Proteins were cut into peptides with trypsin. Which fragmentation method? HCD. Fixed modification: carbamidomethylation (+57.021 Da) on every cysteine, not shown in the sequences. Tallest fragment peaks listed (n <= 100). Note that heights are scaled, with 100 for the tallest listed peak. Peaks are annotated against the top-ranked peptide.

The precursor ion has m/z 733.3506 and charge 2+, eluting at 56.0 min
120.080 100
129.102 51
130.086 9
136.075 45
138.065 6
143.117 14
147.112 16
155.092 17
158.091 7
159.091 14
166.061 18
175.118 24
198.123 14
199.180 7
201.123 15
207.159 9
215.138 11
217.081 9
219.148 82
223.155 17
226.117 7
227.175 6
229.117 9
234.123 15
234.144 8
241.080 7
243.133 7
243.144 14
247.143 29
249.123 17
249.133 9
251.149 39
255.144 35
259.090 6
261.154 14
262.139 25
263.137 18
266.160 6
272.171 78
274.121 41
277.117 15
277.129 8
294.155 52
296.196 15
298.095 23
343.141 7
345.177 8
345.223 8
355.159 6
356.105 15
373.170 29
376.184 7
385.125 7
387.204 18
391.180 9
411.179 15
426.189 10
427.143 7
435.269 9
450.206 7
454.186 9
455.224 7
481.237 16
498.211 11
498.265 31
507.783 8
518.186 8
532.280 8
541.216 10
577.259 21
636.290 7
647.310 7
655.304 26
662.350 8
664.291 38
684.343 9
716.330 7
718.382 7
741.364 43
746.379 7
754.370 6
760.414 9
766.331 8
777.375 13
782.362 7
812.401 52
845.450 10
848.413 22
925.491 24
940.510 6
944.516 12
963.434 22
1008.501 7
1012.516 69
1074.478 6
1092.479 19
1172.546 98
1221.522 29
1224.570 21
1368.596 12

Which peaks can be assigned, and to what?
129.102 a1; 158.091 y1-NH3; 159.091 immonium W; 175.118 y1; 255.144 y2-NH3; 266.160 a2; 272.171 y2; 294.155 b2; 385.125 internal HCS; 426.189 a3; 454.186 b3; 481.237 y4-NH3; 498.211 internal HCSI; 498.265 y4; 541.216 b4; 636.290 b5-H2O; 655.304 y11²⁺; 684.343 y5; 741.364 y6; 782.362 b7; 812.401 y7; 925.491 y8; 1012.516 y9; 1172.546 y10

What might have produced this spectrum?
[Carbamyl]-LHCSIAGWPEPR, probability 99%

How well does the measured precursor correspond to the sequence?
Since the calculated m/z is 733.3539, the error works out to -4.5 ppm.